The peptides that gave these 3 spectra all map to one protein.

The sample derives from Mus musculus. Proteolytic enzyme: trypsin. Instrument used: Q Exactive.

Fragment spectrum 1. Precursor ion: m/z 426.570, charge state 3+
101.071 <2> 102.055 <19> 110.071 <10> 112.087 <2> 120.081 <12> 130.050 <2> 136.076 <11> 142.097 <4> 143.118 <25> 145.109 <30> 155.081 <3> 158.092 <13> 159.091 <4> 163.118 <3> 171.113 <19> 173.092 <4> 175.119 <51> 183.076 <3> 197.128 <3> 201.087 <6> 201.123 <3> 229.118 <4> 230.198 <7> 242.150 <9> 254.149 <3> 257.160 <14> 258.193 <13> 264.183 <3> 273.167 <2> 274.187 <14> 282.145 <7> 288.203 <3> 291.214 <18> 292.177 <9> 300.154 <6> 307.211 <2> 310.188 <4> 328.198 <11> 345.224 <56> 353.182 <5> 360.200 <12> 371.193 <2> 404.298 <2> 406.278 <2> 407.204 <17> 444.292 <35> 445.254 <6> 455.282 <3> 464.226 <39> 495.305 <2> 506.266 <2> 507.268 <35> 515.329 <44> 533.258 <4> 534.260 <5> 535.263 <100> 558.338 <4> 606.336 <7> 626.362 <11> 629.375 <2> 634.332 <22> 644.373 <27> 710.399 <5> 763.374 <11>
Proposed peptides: {"(+144.10)-FDGAVEAVAVR": "99%"}
Annotation: y1 at 175.119 | y2 at 274.187 | y3 at 345.224 | y4 at 444.292 | y5 at 515.329 | y6 at 644.373 | b1 at 292.177 | b2 at 407.204 | b3 at 464.226 | b4 at 535.263 | b5 at 634.332 | b6 at 763.374 | y1-17 at 158.092 | y2-17 at 257.160 | y3-17 at 328.198 | y6-18 at 626.362 | a1 at 264.183 | a4 at 507.268 | a5 at 606.336 | int AV-28 at 143.118 | int AV at 171.113 | int EA-28 at 173.092 | int EA-18 at 183.076 | int EA at 201.087 | int VE-28 at 201.123 | int VE at 229.118 | int AVA at 242.150 | int AVE-18 at 282.145 | int AVE at 300.154 | int AVEA at 371.193 | imm. E at 102.055 | imm. R-17 at 112.087 | imm. F at 120.081 | cleaved tag at 145.109

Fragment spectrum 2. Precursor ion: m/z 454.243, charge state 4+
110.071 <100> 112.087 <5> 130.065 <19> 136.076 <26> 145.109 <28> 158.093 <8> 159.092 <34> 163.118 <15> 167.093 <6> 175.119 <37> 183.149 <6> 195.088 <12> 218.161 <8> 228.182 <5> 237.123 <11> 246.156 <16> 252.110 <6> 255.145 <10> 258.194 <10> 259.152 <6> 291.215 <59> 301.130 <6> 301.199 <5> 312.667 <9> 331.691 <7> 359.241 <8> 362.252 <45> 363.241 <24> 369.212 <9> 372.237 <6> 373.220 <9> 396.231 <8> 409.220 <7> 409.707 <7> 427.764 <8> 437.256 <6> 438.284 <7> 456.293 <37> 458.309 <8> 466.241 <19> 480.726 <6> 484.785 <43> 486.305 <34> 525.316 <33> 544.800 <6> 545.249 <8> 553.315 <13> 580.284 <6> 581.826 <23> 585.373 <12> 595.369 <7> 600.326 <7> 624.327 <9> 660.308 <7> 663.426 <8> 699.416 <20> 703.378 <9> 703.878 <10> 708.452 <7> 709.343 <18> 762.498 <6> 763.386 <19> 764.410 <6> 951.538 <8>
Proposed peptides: {"(+144.10)-TYGWGHNELRPIAR": "99%"}
Annotation: y1 at 175.119 | y3 at 359.241 | y4 at 456.293 | y6^2 at 363.241 | y7^2 at 427.764 | y8^2 at 484.785 | y9^2 at 553.315 | y9^3 at 369.212 | y10^2 at 581.826 | y12^2 at 703.378 | b1 at 246.156 | b2 at 409.220 | b3 at 466.241 | b5 at 709.343 | b7^2 at 480.726 | b8^2 at 545.249 | y1-17 at 158.093 | y4-18 at 438.284 | y5-17 at 595.369 | y6-17 at 708.452 | y8-17 at 951.538 | y9-17^2 at 544.800 | a1 at 218.161 | int GH-28 at 167.093 | int GH at 195.088 | int HN at 252.110 | int GWG at 301.130 | imm. H at 110.071 | imm. R-17 at 112.087 | imm. Y at 136.076 | imm. W at 159.092 | cleaved tag at 145.109 | y12^2 iso1 at 703.878

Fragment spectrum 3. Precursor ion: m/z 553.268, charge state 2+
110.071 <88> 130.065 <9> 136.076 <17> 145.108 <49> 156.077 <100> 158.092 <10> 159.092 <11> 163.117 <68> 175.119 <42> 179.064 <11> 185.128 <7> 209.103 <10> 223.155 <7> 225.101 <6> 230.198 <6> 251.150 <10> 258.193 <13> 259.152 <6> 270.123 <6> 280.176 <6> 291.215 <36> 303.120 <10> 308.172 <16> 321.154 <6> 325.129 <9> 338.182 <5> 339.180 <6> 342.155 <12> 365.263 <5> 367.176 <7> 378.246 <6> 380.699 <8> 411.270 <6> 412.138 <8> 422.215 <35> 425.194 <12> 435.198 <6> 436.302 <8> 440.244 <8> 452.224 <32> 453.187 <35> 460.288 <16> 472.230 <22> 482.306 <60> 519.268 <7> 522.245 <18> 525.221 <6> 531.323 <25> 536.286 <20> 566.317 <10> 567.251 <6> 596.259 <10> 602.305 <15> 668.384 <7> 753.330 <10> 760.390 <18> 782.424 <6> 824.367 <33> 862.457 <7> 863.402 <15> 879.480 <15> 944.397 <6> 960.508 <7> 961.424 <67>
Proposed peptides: {"(+144.10)-HAWDNYR": "99%"}
Annotation: y1 at 175.119 | y2 at 338.182 | y3 at 452.224 | y4 at 567.251 | y5 at 753.330 | y6 at 824.367 | y1-17 at 158.092 | y2-17 at 321.154 | y3-17 at 435.198 | imm. H at 110.071 | imm. Y at 136.076 | imm. W at 159.092 | cleaved tag at 145.108

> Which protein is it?
Mannosyl-oligosaccharide 1,2-alpha-mannosidase IB (Man1a2, P39098).

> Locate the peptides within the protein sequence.
HAWDNYR (190-196), TYGWGHNELRPIAR (197-210), FDGAVEAVAVR (512-522).

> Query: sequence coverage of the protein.
32 of 641 residues, which is 5%.